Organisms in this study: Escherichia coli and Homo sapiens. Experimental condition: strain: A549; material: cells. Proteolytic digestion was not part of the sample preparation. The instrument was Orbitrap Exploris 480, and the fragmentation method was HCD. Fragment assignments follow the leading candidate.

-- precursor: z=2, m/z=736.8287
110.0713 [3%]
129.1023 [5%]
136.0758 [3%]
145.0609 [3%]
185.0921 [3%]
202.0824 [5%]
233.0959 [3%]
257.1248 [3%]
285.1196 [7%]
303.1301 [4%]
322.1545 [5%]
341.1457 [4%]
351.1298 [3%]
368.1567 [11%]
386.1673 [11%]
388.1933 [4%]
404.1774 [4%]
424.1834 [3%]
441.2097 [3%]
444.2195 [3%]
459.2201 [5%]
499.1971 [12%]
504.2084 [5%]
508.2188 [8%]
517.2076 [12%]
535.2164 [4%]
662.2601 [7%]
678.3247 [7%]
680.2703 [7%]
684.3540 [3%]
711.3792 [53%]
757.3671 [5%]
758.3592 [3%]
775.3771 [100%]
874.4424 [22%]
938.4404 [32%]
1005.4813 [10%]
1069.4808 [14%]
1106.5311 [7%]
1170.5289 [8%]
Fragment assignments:
775.38 → y7
711.38 → y7-64
938.44 → y8
874.44 → y8-64
1069.48 → y9
517.21 → b6-18
386.17 → b5-18
1005.48 → y9-64
1170.53 → y10
508.22 → y4
680.27 → b7-18
1106.53 → y10-64
285.12 → b4-18
678.32 → y6
322.15 → y2
202.08 → b3
757.37 → y7-18
303.13 → b4
388.19 → y7^2
535.22 → b6
404.18 → b5
233.10 → TM internal
136.08 → imm Y
145.06 → b2
444.22 → y4-64
Possible peptides:
  SGGTTMYPGIADRM(+15.99) (0.99)
Formula: C60H97N17O22S2; Precursor error: -0.5 ppm; Intensity explained: 82%; Bond coverage: 9 of 13